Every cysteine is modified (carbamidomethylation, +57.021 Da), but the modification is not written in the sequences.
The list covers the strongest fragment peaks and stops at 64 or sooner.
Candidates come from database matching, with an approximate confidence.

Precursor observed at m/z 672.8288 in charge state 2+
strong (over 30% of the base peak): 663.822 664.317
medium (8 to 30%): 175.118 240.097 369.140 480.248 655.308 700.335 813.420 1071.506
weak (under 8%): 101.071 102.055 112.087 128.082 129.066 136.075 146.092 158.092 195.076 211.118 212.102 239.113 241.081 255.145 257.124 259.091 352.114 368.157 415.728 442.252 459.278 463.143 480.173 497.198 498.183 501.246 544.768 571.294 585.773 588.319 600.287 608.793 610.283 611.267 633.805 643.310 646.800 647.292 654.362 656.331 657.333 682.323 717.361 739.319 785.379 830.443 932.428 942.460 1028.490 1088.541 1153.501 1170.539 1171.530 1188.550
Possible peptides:
  QQEELEEQRR [very strong, 99%]
Mods: none; Formula: C53H89N19O22; Bonds covered: 8 of 9; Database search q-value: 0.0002; Neutral mass: 1343.643 Da; Order taken from the database: Q8-R9
Peak identities:
  101.071 a1
  102.055 immonium E
  112.087 immonium R-NH3
  158.092 y1-NH3
  175.118 y1
  239.113 b2-H2O
  240.097 b2-NH3
  241.081 internal EE-H2O
  257.124 b2
  259.091 internal EE
  368.157 b3-H2O
  369.140 b3-NH3
  415.728 y6^2+
  442.252 y3-NH3
  459.278 y3
  480.248 y7^2+
  497.198 b4-H2O
  498.183 b4-NH3
  544.768 y8^2+
  571.294 y4-NH3
  585.773 b9^2+
  588.319 y4
  600.287 y9-NH3^2+
  608.793 y9^2+
  610.283 b5-H2O
  611.267 b5-NH3
  663.822 prec-H2O^2+
  664.317 prec-NH3^2+
  700.335 y5-NH3
  717.361 y5
  739.319 b6-H2O
  813.420 y6-NH3
  830.443 y6
  942.460 y7-NH3
  1071.506 y8-NH3
  1088.541 y8
  1153.501 b9-NH3
  1170.539 b9

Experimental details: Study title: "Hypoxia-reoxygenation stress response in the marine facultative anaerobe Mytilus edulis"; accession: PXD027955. Sample organism: Mytilus edulis. Sample details: material: digestive gland mitochondria; extract: phosphoprotein enrichment; treatment: hypoxia-reoxygenation (10 min anoxia, 15 min reoxygenation). Digest: trypsin. The instrument in this experiment was Q Exactive.